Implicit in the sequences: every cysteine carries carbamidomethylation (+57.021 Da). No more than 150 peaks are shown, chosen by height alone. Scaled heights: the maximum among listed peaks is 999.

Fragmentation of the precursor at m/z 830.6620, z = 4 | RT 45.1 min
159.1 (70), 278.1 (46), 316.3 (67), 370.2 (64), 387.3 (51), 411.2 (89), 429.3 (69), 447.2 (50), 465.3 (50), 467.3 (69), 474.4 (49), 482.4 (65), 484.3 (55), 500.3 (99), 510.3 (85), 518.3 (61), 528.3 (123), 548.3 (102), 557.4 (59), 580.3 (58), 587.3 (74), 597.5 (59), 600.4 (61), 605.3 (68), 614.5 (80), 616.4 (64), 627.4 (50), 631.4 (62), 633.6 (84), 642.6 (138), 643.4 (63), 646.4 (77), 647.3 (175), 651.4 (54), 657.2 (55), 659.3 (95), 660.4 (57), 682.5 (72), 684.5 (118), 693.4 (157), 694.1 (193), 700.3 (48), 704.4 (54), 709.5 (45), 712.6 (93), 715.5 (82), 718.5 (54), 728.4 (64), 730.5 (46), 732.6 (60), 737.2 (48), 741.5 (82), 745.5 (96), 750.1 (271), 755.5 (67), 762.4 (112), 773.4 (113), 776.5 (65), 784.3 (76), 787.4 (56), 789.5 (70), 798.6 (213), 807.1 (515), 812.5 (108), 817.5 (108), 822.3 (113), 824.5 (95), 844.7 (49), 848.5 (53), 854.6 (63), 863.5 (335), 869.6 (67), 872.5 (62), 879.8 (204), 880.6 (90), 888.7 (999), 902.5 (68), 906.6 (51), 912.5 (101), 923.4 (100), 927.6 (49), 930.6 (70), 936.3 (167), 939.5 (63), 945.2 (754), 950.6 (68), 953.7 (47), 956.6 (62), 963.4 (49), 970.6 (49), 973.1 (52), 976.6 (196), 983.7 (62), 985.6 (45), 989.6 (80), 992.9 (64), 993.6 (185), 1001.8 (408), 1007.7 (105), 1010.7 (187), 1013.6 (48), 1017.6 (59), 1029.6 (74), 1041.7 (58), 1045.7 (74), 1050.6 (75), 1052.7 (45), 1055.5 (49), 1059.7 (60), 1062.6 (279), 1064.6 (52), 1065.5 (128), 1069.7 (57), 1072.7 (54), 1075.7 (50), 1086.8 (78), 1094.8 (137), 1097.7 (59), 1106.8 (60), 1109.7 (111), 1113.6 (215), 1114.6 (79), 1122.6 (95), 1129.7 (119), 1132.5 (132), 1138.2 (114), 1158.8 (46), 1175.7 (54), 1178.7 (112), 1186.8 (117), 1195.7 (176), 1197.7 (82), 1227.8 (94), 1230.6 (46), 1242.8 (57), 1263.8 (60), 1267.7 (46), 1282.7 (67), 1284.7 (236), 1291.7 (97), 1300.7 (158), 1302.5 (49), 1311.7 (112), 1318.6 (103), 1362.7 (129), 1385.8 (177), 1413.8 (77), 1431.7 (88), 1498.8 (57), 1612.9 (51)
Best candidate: EGELVMGTIDSWLIYNLTGNHITDVTNASR [very high]
Mods: none; Chemical formula: C144H227N39O49S; Calculated mass: 3318.6191 Da; Precursor mass error: -0.0 ppm; Matched intensity: 43%; Bonds covered: 21 of 29; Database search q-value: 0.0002
Labelled peaks:
| m/z | ion |
|---|---|
| 411.2 | b(4)-H2O |
| 447.2 | y(4) |
| 500.3 | a(5) |
| 510.3 | b(5)-H2O |
| 528.3 | b(5) |
| 548.3 | y(5) |
| 647.3 | y(6) |
| 659.3 | b(6) |
| 693.4 | y(13)^2 |
| 745.5 | y(7)-NH3 |
| 750.1 | y(14)^2 |
| 762.4 | y(7) |
| 807.1 | y(15)^2 |
| 817.5 | b(8) |
| 863.5 | y(8) |
| 888.7 | y(16)^2 |
| 912.5 | b(9)-H2O |
| 930.6 | b(9) |
| 945.2 | y(17)^2 |
| 976.6 | y(9) |
| 1001.8 | y(18)^2 |
| 1094.8 | y(19)^2 |
| 1113.6 | y(10) |
| 1132.5 | b(11) |
| 1138.2 | y(20)^2 |
| 1186.8 | y(21)-H2O^2 |
| 1195.7 | y(21)^2 |
| 1227.8 | y(11) |
| 1284.7 | y(12) |
| 1300.7 | b(12)-H2O |
| 1318.6 | b(12) |
| 1385.8 | y(13) |
| 1431.7 | b(13) |
| 1498.8 | y(14) |
| 1612.9 | y(15) |

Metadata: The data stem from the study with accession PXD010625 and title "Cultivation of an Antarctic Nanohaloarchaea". Recorded for this sample: run type: fraction series; organism: Candidatus Nanohaloarchaeum antarcticus with Halorubrum lacusprofundi (enrichment co-culture); material: cells (whole cell protein extract); extract: SDS-PAGE gel slice, in-gel trypsin digest; fraction: gel slice 52-95 kDa. Proteolytic enzyme: trypsin. Mass spectrometer used: Orbitrap Fusion Lumos. Low-resolution MS/MS; allow 0.5 m/z on fragment masses.